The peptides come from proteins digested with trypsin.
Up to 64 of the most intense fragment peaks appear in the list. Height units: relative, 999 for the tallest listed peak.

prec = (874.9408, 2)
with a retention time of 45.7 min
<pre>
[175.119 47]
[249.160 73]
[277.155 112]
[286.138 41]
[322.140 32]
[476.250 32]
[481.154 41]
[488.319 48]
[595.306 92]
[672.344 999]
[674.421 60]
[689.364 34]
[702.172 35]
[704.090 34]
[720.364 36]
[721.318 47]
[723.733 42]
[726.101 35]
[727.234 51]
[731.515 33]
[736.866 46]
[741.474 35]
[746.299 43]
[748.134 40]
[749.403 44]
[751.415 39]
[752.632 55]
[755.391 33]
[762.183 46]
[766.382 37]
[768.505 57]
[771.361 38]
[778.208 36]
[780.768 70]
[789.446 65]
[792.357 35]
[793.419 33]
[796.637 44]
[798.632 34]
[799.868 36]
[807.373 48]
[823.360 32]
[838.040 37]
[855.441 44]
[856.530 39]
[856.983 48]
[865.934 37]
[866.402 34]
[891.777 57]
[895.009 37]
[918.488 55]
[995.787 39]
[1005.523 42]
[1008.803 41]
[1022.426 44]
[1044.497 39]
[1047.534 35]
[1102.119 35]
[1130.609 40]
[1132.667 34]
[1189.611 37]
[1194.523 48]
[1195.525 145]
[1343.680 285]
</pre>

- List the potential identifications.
  LYEPGPSSEDSVTVIR
ID confidence: confident

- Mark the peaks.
  175.119 y1, 488.319 y4, 674.421 y6, 789.446 y7, 918.488 y8, 1005.523 y9, 1189.611 y11, 595.306 y11++, 1343.680 y13, 672.344 y13++, 736.866 y14++, 277.155 b2, 249.160 a2, 865.934 p-H2O++

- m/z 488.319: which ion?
  m/z: 488.319 | Ion: y4 | Description: the last 4 residues (TVIR), charge 1+

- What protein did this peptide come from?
  1-phosphatidylinositol 4-kinase (TGME49_296010, A0A125YNS4), residues 1086 to 1101.

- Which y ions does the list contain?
  y1, y4, y6, y7, y8, y9, y11, y13 and y14.